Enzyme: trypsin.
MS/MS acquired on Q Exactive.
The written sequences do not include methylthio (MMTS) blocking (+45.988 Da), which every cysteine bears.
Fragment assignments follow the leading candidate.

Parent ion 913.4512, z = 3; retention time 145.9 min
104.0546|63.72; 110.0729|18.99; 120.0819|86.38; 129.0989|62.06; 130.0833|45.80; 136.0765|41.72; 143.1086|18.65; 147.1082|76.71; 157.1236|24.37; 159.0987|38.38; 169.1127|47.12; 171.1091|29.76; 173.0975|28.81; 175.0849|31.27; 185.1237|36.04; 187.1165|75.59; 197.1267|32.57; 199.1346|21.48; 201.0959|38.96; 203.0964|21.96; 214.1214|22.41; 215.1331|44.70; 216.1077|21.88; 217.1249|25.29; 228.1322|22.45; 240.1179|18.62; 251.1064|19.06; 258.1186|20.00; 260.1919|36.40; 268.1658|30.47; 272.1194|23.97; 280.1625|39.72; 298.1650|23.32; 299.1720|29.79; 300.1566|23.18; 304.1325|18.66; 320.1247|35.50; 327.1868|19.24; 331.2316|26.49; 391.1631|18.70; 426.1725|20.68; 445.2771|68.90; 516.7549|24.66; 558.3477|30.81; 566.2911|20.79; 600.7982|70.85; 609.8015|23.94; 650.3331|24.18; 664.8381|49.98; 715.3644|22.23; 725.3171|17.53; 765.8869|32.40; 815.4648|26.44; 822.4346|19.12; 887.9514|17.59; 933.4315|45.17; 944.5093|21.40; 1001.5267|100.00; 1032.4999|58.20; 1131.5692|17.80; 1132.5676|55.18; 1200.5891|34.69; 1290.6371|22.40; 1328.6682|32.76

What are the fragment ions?
331.2316	y3 +ALK
445.2771	y4 +N
815.4648	y7 +EQI
944.5093	y8 +E
1001.5267	y9 +G
1132.5676	y10 +M
1290.6371	y12 +SA
320.1247	b3 +DGF
391.1631	b4 +A
933.4315	b9
1032.4999	b10 +V
516.7549	b10++
1131.5692	b11 +V
566.2911	b11++
609.8015	b12++ +S
1200.5891	b12-H2O
600.7982	b12-H2O++
650.3331	b13-H2O++
299.1720	int INA
104.0546	immonium M
120.0819	immonium F

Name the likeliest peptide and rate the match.
DGFAEGKDLVVSVMSAMGEEQINALK
Posterior probability: 0.99

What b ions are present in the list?
b3, b4, b9, b10, b11 and b12.

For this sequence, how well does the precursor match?
The error is +0.5 ppm relative to the theoretical m/z of 913.4507.